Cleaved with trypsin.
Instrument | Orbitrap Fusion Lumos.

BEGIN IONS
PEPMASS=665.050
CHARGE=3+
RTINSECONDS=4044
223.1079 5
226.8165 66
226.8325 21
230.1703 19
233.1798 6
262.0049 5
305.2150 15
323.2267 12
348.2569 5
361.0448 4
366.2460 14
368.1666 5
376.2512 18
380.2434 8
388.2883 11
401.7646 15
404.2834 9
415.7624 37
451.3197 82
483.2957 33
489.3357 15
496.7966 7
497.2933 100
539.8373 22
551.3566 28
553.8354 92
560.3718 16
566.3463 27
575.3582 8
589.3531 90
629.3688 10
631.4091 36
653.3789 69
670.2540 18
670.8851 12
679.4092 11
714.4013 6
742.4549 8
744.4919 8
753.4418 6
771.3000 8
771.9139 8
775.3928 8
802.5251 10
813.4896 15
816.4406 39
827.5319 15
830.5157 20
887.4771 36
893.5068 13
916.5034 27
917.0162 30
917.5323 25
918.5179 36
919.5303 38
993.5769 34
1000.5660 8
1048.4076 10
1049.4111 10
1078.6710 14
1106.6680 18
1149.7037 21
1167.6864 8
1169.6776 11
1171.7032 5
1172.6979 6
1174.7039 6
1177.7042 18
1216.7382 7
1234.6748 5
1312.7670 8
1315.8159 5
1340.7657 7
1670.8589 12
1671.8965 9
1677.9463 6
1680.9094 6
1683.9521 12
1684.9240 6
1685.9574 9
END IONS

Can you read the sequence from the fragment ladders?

The precursor at m/z 665.050 with charge 3+ has a neutral mass of 1992.128 Da.

Beginning at water plus a proton (19.018), read the y ions from the C-terminus:
y1 451.3197: +432.3019 = K(+304.21)
y2 566.3463: +115.0266 = D
y3 653.3789: +87.0326 = S
y4 816.4406: +163.0617 = Y
y5 887.4771: +71.0365 = A
y6 1000.5660: +113.0889 = L/I
y8 1234.6748: +234.1088 = a mass that would fit A + Y, or F + S, or H + P
Difference between MH+ and the last y ion: 758.46 = residues not identified by this step

b ladder from the N-terminus, baseline proton = 1.007:
b2 575.3582: +574.3509 = a mass that would fit N + R, after taking off the terminal +304.21
b ion 830.5157: +255.1575 = a mass that would fit R + V
b ion 993.5769: +163.0612 = Y
b ion 1106.6680: +113.0911 = L/I
b ion 1177.7042: +71.0362 = A
b ion 1340.7657: +163.0615 = Y
The last b ion falls 634.36 short of MH+ minus water, which corresponds to residues not identified by this step

Between the cleavages of b 575.3582 and y 1234.6748, by the precursor mass: 184.11 = a mass that would fit A + L/I
Between the cleavages of b 830.5157 and y 1234.6748, by the precursor mass: 71.05 = A

Sequence with mass gaps: [574.3509][184.11]AYLAYSDK[+304.2071]. Any L could be I.

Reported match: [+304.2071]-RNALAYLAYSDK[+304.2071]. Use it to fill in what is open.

574.3509: [+304.2071]-RN, 574.351 by calculation
184.11: AL, 184.121 by calculation
Peptide mass: 1992.129 Da (calculated).

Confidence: 99%
Fragment assignments: [(305.2150, "tag ion"), (380.2434, "b4++"), (415.7624, "b5++"), (451.3197, "y1"), (497.2933, "b6++"), (553.8354, "b7++"), (566.3463, "y2"), (575.3582, "b2"), (589.3531, "b8++"), (629.3688, "b3-NH3"), (653.3789, "y3"), (670.8851, "b9++"), (714.4013, "b10++"), (742.4549, "b4-NH3"), (771.9139, "b11++"), (802.5251, "a5"), (813.4896, "b5-NH3"), (816.4406, "y4"), (830.5157, "b5"), (887.4771, "y5"), (993.5769, "b6"), (1000.5660, "y6"), (1078.6710, "a7"), (1106.6680, "b7"), (1149.7037, "a8"), (1177.7042, "b8"), (1234.6748, "y8"), (1312.7670, "a9"), (1340.7657, "b9")]